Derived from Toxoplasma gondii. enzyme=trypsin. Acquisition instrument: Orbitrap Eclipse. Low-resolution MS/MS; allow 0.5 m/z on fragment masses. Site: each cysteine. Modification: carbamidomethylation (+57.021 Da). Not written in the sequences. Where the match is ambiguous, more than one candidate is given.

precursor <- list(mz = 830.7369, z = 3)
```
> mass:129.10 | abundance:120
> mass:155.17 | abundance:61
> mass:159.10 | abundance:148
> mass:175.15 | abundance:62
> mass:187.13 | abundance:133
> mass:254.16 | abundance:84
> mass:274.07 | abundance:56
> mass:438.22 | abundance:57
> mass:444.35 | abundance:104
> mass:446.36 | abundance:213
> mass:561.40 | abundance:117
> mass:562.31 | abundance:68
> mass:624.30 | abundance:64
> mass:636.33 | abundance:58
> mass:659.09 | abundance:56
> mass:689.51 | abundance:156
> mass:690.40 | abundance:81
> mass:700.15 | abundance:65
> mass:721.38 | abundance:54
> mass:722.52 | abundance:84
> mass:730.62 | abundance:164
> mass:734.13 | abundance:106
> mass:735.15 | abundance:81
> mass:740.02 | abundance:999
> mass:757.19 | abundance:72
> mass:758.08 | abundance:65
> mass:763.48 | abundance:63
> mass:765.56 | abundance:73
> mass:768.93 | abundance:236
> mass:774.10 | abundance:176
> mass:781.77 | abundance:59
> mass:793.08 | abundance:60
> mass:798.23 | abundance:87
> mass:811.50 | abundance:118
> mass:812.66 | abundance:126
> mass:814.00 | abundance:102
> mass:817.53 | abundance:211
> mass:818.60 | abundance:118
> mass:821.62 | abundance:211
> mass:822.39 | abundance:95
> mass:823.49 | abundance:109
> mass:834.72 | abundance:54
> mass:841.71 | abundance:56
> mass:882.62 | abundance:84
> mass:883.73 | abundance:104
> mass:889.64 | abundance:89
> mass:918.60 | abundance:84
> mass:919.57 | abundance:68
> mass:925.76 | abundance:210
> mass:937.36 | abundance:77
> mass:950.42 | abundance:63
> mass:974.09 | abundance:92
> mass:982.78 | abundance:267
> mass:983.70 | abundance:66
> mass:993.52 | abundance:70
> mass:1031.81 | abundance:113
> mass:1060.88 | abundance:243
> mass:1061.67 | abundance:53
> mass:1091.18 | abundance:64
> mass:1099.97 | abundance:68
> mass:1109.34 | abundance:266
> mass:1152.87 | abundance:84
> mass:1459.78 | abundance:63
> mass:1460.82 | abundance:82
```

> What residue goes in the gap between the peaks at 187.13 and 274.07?
A difference of 86.94 is observed; it matches serine (S), residue mass 87.03.

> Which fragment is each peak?
y1 (175.15), y4 (446.36), y5 (561.40), y6 (689.51), y8 (918.60), y9 (1031.81), y14^2+ (774.10), y17^2+ (925.76), y18^2+ (982.78), y20^2+ (1060.88), y21^2+ (1109.34), y21^3+ (740.02), y22^2+ (1152.87), y22^3+ (768.93), b2 (187.13), b3 (274.07), b7-17 (624.30), a2 (159.10), y13^2+ or b15^2+ (730.62), y7 or y15^2+ (817.53), y6 M+1 (690.40)

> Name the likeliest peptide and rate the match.
SVSPGVNSESSPSDELTKQDGLTR
Match confidence: 0.99